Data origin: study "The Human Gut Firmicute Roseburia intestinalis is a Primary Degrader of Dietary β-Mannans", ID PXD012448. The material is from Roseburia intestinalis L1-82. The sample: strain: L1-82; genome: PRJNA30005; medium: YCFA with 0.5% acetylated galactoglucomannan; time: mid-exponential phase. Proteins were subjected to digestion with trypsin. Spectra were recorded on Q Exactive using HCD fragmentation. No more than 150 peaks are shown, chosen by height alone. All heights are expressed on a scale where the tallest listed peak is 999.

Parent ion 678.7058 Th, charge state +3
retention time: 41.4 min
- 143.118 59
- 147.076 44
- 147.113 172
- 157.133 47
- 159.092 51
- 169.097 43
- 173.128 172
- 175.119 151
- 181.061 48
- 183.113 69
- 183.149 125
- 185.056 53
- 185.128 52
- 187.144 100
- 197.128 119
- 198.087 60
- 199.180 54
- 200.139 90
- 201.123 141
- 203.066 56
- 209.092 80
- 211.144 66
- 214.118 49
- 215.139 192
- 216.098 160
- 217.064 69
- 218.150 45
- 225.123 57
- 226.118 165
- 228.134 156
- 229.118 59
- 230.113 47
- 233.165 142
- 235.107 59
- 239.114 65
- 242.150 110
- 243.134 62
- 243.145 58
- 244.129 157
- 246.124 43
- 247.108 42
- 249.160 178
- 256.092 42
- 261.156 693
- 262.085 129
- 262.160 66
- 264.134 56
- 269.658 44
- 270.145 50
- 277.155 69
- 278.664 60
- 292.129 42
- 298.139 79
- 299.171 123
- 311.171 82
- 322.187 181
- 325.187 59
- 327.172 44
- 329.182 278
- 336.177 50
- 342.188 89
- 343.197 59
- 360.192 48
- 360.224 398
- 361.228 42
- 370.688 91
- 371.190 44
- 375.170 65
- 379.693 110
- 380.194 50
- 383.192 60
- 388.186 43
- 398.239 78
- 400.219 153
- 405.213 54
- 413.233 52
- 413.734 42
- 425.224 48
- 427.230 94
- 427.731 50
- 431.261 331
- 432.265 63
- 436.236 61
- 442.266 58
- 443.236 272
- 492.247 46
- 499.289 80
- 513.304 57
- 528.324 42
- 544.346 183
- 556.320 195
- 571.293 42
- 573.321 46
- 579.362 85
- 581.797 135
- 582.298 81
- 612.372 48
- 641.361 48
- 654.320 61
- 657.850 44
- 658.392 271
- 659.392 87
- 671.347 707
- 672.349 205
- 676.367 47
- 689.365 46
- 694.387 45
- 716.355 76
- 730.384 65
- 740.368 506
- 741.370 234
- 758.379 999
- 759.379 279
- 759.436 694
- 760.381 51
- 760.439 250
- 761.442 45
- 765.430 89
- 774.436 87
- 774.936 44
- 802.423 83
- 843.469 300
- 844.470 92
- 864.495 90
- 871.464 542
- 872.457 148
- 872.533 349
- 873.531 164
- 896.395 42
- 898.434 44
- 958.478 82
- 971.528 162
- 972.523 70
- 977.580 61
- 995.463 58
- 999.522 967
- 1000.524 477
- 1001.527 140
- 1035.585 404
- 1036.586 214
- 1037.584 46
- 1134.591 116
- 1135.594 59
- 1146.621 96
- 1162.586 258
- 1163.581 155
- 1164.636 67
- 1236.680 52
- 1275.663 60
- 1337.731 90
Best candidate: RGQTLDSLQYLTNLAVNK 99%
Modifications: none | Theoretical neutral mass: 2033.0906 Da | Explained intensity: 78% | Precursor neutral mass: 2033.096 Da | Order not fixed by the main ion series: R1-Q3
Labelled peaks:
| m/z | ion |
|---|---|
| 147.113 | y1 |
| 261.156 | y2 |
| 360.224 | y3 |
| 431.261 | y4 |
| 544.346 | y5 |
| 658.392 | y6 |
| 759.436 | y7 |
| 1035.585 | y9 |
| 342.188 | b3 |
| 443.236 | b4 |
| 556.320 | b5 |
| 278.664 | b5++ |
| 671.347 | b6 |
| 336.177 | b6++ |
| 758.379 | b7 |
| 379.693 | b7++ |
| 871.464 | b8 |
| 436.236 | b8++ |
| 999.522 | b9 |
| 1162.586 | b10 |
| 581.797 | b10++ |
| 1275.663 | b11 |
| 802.423 | b14++ |
| 243.145 | y2-H2O |
| 244.129 | y2-NH3 |
| 343.197 | y3-NH3 |
| 641.361 | y6-NH3 |
| 1146.621 | y10-NH3 |
| 573.321 | y10-H2O++ |
| 425.224 | b4-H2O |
| 269.658 | b5-H2O++ |
| 654.320 | b6-NH3 |
| 327.172 | b6-H2O++ |
| 740.368 | b7-H2O |
| 370.688 | b7-H2O++ |
| 427.230 | b8-H2O++ |
| 528.324 | a5 |
| 730.384 | a7 |
| 843.469 | a8 |
| 971.528 | a9 |
| 1134.591 | a10 |
| 157.133 | internal-LA-CO |
| 173.128 | internal-SL-CO |
| 183.113 | internal-SL-H2O |
| 185.056 | internal-DS-H2O |
| 185.128 | internal-LA |
| 187.144 | internal-TL-CO |
| 197.128 | internal-TL-H2O |
| 198.087 | internal-TN-H2O |
| 200.139 | internal-NL-CO |
| 201.123 | internal-SL |
| 203.066 | internal-DS |
| 214.118 | internal-VN |
| 215.139 | internal-TL |
| 216.098 | internal-TN |
| 228.134 | internal-NL |
| 229.118 | internal-LD |
| 230.113 | internal-QT |
| 242.150 | internal-LQ |
| 249.160 | internal-YL-CO |
| 264.134 | internal-QY-CO |
| 277.155 | internal-YL |
| 292.129 | internal-QY |
| 299.171 | internal-NLA |
| 311.171 | internal-SLQ-H2O |
| 329.182 | internal-SLQ |
| 398.239 | internal-NLAV |
| 400.219 | internal-GQTL |
| 405.213 | internal-LQY |
| 442.266 | internal-LTNL |
| 492.247 | internal-SLQY |
| 262.160 | y2 M+1 |
| 361.228 | y3 M+1 |
| 371.190 | b7-H2O++ M+1 |
| 380.194 | b7++ M+1 |
| 427.731 | b8-H2O++ M+1 |
| 432.265 | y4 M+1 |
| 582.298 | b10++ M+1 |
| 659.392 | y6 M+1 |
| 672.349 | b6 M+1 |
| 741.370 | b7-H2O M+1 |
| 759.379 | b7 M+1 |
| 760.381 | b7 M+2 |
| 760.439 | y7 M+1 |
| 761.442 | y7 M+2 |
| 844.470 | a8 M+1 |
| 972.523 | a9 M+1 |
| 1000.524 | b9 M+1 |
| 1001.527 | b9 M+2 |
| 1036.586 | y9 M+1 |
| 1037.584 | y9 M+2 |
| 1135.594 | a10 M+1 |
| 1163.581 | b10 M+1 |